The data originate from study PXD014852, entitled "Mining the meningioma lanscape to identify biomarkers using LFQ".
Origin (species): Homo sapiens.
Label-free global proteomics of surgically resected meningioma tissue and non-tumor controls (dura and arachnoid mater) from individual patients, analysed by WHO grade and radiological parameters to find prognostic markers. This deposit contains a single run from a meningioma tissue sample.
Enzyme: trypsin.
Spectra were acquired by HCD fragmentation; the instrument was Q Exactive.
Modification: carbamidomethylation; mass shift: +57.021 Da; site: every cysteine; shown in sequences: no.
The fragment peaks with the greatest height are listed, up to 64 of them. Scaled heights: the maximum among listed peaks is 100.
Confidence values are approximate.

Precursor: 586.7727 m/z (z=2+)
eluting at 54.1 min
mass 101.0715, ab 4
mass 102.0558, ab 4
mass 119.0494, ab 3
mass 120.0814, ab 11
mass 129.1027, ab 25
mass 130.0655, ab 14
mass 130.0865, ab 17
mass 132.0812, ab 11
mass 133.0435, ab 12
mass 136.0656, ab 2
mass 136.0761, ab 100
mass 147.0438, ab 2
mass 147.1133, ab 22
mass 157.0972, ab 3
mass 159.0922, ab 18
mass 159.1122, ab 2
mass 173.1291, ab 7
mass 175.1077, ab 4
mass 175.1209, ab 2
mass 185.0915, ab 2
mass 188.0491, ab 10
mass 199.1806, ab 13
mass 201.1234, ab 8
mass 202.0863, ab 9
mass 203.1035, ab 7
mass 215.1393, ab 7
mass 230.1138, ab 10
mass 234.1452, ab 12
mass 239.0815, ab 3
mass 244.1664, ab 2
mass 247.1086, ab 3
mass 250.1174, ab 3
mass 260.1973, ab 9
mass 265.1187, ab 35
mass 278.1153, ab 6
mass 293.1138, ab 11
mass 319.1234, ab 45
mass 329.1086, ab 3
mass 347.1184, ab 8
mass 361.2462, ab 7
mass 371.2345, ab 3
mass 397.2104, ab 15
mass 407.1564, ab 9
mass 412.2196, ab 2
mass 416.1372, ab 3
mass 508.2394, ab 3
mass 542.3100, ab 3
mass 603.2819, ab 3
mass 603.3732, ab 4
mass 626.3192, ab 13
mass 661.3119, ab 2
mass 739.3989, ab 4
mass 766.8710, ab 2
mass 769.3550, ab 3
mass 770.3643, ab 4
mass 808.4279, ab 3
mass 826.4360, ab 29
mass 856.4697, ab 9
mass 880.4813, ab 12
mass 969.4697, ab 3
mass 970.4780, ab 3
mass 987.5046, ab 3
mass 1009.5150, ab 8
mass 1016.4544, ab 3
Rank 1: CWSLTQYSK
ID confidence: 0.99
Could also be: -
Mods: only the fixed ones; Chemical formula: C52H77N13O16S; Theoretical neutral mass: 1171.5332 Da; Intensity explained: 59%; Bond coverage: 6 of 8; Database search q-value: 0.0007; Species: Homo sapiens
Peak annotations:
147.1133 → y1 +K
234.1452 → y2 +S
397.2104 → y3 +Y
626.3192 → y5 +TQ
739.3989 → y6 +L
826.4360 → y7 +S
347.1184 → b2 +CW
129.1027 → y1-H2O
130.0865 → y1-NH3
508.2394 → y4-NH3
808.4279 → y7-H2O
329.1086 → b2-H2O
416.1372 → b3-H2O
133.0435 → a1
319.1234 → a2
173.1291 → int(SL-CO)
201.1234 → int(SL)
215.1393 → int(LT)
230.1138 → int(TQ)
101.0715 → Imm-Q
136.0761 → Imm-Y
159.0922 → Imm-W